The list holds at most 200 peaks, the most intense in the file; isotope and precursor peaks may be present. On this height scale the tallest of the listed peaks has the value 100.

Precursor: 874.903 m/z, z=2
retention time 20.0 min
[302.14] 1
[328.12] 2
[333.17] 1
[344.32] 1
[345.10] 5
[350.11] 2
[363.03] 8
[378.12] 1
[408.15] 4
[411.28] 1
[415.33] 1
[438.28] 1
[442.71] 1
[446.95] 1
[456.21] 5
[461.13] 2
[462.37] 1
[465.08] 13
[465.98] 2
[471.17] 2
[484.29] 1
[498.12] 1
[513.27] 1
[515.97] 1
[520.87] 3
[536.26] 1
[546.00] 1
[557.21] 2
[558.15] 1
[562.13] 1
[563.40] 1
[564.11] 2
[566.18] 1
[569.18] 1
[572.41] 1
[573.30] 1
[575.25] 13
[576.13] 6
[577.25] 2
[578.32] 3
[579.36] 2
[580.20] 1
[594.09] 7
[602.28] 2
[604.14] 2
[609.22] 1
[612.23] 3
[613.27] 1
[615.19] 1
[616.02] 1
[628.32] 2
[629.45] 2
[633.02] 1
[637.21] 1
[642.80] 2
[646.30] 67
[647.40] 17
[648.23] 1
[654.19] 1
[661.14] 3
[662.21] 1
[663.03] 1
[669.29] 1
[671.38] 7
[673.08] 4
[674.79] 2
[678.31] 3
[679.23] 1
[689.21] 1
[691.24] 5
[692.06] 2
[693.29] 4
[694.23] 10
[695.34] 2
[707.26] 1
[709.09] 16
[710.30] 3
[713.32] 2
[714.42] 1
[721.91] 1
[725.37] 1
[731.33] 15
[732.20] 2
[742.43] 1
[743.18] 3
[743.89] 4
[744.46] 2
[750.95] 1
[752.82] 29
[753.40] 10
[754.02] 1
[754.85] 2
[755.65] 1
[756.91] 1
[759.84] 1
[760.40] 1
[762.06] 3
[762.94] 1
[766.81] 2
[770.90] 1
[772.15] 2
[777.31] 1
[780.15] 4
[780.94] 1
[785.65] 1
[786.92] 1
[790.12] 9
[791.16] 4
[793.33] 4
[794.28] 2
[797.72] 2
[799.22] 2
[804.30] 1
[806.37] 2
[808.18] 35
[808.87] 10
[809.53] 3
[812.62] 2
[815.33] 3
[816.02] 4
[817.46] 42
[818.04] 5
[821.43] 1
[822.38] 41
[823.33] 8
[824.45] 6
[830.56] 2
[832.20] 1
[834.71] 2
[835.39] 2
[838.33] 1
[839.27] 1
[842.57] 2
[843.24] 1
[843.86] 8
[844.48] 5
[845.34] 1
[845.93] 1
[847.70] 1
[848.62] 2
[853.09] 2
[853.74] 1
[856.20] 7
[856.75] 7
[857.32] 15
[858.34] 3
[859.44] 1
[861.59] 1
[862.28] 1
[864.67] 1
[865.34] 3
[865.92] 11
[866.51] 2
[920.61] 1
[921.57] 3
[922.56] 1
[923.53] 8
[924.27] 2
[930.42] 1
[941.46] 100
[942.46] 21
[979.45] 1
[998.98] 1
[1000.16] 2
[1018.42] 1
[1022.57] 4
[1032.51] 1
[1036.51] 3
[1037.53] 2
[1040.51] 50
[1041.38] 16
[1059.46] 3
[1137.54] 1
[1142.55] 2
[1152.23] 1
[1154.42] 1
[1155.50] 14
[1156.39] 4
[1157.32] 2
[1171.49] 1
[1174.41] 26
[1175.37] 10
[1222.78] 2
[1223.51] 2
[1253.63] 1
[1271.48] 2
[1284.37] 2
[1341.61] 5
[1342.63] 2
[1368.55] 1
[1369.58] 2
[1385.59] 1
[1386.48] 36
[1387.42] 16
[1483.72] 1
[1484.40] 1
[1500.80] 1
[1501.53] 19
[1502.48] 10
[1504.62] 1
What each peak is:
363.03  y3 +DKT
575.25  y5 +PD
731.33  y6 +R
844.48  y7 +L
941.46  y8 +P
1040.51  y9 +V
520.87  y9++
1155.50  y10 +D
578.32  y10++
1341.61  y12 +GE
671.38  y12++
752.82  y13++ +Y
817.46  y14++ +E
408.15  b3 +DEY
465.08  b4 +G
594.09  b5 +E
709.09  b6 +D
808.18  b7 +V
1174.41  b10 +PLR
1386.48  b12 +PD
694.23  b12++
1501.53  b13 +D
345.10  y3-H2O
557.21  y5-H2O
691.24  b6-H2O
790.12  b7-H2O
865.92  precursor-H2O++
465.98  b4 M+1
692.06  b6-H2O M+1
732.20  y6 M+1
791.16  b7-H2O M+1
845.34  y7 M+1
942.46  y8 M+1
1041.38  y9 M+1
1175.37  b10 M+1
1342.63  y12 M+1
1387.42  b12 M+1
1502.48  b13 M+1
Leading candidate: DEYGEDVPLRPDDKT
P(correct): 99%
Chemical formula: C74H113N19O30
Monoisotopic mass: 1747.7901 Da
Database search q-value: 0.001
Protein: Gas vesicle protein C1 (gvpC1, P24574)
Residues: 368-382
Organism: Halobacterium salinarum
Precursor neutral mass: 1747.791 Da
Order not fixed by the main ion series: P11-D12, K14-T15

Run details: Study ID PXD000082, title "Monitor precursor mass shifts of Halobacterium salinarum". The study covers Halobacterium salinarum and Homo sapiens. Recorded for this sample: strain: NRC-1; material: gas vesicle-depleted cell lysate; medium: complex Halobacterium medium with trace metals (CM+). Peptides were produced with trypsin as the protease. Measured on LTQ Orbitrap (CID). Expect fragment mass errors of up to 0.5 m/z.